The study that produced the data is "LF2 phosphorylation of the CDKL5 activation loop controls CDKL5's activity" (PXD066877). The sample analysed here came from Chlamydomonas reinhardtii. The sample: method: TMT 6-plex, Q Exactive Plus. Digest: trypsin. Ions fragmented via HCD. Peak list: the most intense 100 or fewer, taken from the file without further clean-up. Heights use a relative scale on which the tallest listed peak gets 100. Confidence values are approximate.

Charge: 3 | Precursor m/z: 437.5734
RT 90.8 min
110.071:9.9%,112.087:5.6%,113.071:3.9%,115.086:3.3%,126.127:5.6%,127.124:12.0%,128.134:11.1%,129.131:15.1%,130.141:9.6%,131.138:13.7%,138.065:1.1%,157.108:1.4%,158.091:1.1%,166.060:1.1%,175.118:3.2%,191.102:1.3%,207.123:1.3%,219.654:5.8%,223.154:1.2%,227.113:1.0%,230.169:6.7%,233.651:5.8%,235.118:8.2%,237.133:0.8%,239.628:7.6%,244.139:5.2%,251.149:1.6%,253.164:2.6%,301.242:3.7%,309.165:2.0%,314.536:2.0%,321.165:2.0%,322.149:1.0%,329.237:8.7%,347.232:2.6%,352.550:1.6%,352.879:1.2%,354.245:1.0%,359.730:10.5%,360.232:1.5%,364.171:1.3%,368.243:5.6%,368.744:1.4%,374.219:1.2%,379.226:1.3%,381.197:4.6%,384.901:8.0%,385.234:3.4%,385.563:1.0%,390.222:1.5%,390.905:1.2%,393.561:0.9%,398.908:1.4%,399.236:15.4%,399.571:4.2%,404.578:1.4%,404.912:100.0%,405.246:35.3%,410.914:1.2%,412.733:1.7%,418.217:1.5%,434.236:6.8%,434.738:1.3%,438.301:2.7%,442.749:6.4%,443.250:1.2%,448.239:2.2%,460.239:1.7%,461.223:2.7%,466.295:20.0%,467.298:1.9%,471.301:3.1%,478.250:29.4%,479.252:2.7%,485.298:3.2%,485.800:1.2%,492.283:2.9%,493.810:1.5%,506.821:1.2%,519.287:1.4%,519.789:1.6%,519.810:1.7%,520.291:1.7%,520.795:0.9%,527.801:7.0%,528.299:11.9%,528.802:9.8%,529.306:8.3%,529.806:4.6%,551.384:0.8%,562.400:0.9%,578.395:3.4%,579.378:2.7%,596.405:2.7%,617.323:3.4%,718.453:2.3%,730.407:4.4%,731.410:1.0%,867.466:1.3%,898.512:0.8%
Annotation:
| m/z | ion |
|---|---|
| 175.118 | y1 +R |
| 329.237 | b1 +[TMT6plex]-V |
| 466.295 | b2 +H |
| 233.651 | b2++ |
| 579.378 | b3 +L |
| 368.243 | b4++ +R |
| 485.298 | b6++ +PH |
| 157.108 | y1-H2O |
| 158.091 | y1-NH3 |
| 244.139 | y2-H3PO4 |
| 381.197 | y3-H3PO4 |
| 191.102 | y3-H3PO4++ |
| 478.250 | y4-H3PO4 |
| 239.628 | y4-H3PO4++ |
| 374.219 | y6-H3PO4++ |
| 442.749 | y7-H3PO4++ |
| 718.453 | b4-NH3 |
| 359.730 | b4-NH3++ |
| 519.810 | b7-H3PO4++ |
| 301.242 | a1 |
| 551.384 | a3 |
| 404.912 | p-H3PO4+++ |
| 207.123 | int. PH-CO |
| 223.154 | int. HL-CO |
| 235.118 | int. PH |
| 251.149 | int. HL |
| 110.071 | imm. H |
| 112.087 | imm. R-NH3 |
| 230.169 | tag ion |
| 126.127 | tag reporter |
| 127.124 | tag reporter |
| 128.134 | tag reporter |
| 129.131 | tag reporter |
| 130.141 | tag reporter |
| 131.138 | tag reporter |
| 360.232 | b4-NH3++ 13C |
| 368.744 | b4++ 13C |
| 405.246 | p-H3PO4+++ 13C |
| 443.250 | y7-H3PO4++ 13C |
| 467.298 | b2 13C |
| 479.252 | y4-H3PO4 13C |
| 485.800 | b6++ 13C |
Peptide matches:
- [TMT6plex]-VHLRPHS[Phospho]R (prob. 99%)
Modified residues: a TMT 6/10/11-plex tag on the N-terminus and phosphorylation on S7 | Calculated monoisotopic mass: 1309.6971 Da | Mass error: +0.9 ppm | Intensity explained: 69% | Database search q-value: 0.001 | From protein: Uncharacterized protein (CHLRE_07g350350v5, A8IU61) | Position in protein: 1274-1281 | Neutral mass: 1309.698 Da | Order taken from the database: P5-H6